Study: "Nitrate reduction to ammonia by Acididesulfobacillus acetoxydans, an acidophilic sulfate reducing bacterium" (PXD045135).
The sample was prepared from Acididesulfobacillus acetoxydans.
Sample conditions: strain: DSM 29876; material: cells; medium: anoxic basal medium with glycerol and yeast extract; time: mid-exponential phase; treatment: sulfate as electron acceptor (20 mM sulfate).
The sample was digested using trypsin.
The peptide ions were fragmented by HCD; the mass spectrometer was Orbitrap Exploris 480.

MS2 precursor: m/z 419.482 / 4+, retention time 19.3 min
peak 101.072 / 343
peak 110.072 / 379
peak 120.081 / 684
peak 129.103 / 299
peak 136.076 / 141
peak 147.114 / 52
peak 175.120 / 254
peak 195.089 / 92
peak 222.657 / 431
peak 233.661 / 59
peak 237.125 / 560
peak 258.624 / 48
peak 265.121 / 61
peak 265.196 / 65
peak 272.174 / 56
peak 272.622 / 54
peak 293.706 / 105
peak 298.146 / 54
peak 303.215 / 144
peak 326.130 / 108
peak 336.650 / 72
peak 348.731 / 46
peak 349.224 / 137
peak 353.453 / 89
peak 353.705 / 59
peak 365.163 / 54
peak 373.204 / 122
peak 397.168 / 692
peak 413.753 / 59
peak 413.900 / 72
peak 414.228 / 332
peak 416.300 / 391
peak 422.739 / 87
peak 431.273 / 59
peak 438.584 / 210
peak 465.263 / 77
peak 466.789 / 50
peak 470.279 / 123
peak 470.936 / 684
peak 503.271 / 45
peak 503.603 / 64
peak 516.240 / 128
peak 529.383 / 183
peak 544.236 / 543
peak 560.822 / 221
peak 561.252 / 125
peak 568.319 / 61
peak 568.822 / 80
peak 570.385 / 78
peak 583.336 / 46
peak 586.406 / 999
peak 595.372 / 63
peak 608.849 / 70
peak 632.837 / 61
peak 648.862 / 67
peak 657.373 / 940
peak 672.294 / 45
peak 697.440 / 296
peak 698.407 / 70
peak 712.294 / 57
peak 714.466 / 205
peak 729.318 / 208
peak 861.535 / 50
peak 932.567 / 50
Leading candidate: TYPPERDVFGLKPR
Confidence in the match: 0.90
Lower-ranked matches: none
Chemical formula: C77H119N21O21 | Monoisotopic mass: 1673.8889 Da | Cleavages seen: 5 of 13 | Protein match: Dihydroprymidine dehydrogenase domain II, 4Fe-4S cluster (DEACI_4127, A0A8S0WRH5) | Position in protein: 908-921 | Neutral mass: 1673.899 Da
Ion assignments: 175.120 = y1, 272.174 = y2, 608.849 = y10^2+, 657.373 = y11^2+, 438.584 = y11^3+, 470.936 = y12^3+, 353.453 = y12^4+, 265.121 = b2, 648.862 = y11-NH3^2+, 237.125 = a2, 120.081 = immonium F, 136.076 = immonium Y, 353.705 = y12^4+ isotope
Apparently also in the isolation window: HGMAFQGLLKR/3 at m/z 419.90, with 195.089 = b2, 303.215 = y2, 326.130 = b3, 397.168 = b4, 416.300 = y3, 529.383 = y4, 544.236 = b5, 586.406 = y5, 672.294 = b6, 714.466 = y6, 729.318 = b7, 861.535 = y7, 932.567 = y8